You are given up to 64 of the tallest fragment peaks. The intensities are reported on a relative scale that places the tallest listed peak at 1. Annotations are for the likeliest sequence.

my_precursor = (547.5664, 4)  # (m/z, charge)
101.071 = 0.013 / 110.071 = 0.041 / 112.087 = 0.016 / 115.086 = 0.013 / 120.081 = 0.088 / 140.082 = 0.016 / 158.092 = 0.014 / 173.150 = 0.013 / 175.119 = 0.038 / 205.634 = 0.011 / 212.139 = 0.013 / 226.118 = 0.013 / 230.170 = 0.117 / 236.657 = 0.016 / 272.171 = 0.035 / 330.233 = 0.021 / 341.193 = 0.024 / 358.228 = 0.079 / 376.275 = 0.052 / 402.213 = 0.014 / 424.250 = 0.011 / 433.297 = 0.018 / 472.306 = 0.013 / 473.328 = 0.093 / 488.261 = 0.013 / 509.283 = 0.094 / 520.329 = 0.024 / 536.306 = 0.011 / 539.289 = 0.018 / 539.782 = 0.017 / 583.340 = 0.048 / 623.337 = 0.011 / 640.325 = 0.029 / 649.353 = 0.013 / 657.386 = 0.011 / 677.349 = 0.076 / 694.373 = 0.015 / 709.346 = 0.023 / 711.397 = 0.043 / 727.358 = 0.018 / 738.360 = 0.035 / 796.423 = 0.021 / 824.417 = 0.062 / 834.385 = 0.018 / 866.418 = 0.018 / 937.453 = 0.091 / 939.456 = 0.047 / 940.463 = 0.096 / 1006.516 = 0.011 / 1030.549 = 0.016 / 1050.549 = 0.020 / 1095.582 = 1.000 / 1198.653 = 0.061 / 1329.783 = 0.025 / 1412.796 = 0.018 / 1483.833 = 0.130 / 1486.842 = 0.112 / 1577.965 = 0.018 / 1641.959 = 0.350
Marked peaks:
ion	m/z
y1+	376.275
y2+	473.328
y10+	1329.783
b1+	358.228
b3+	583.340
b4+	711.397
b8+	1198.653
b4-NH3+	694.373
a1+	330.233
imm. Q	101.071
imm. R-NH3	112.087
imm. F	120.081
whole tag	230.170
Best candidate: [TMT6plex]-QPQQFPSRPPPPQPK[TMT6plex], probability 0.99
Elemental formula: C95[13C]8H161N25[15N]2O25; Theoretical neutral mass: 2186.2366 Da; Error: -0.0 ppm; Cleavages seen: 7 of 14; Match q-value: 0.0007; Protein match: Disintegrin and metalloproteinase domain-containing protein 9 (ADAM9, Q13443); Location: 782-796; Species: Homo sapiens; Precursor neutral mass: 2186.236 Da

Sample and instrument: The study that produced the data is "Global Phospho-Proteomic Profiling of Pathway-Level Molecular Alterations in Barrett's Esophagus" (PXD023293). Sample species: Homo sapiens. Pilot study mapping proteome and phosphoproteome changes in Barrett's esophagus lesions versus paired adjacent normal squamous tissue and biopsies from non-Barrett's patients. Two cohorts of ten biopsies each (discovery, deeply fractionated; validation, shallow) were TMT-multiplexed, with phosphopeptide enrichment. Experimental condition: material: esophageal biopsy; multiplexed: Barrett's esophagus, paired adjacent normal and non-Barrett's control biopsies. Peptides were produced with trypsin as the protease. The data come from Q Exactive HF-X. Charge deconvolution was applied to those fragments whose charge was readable.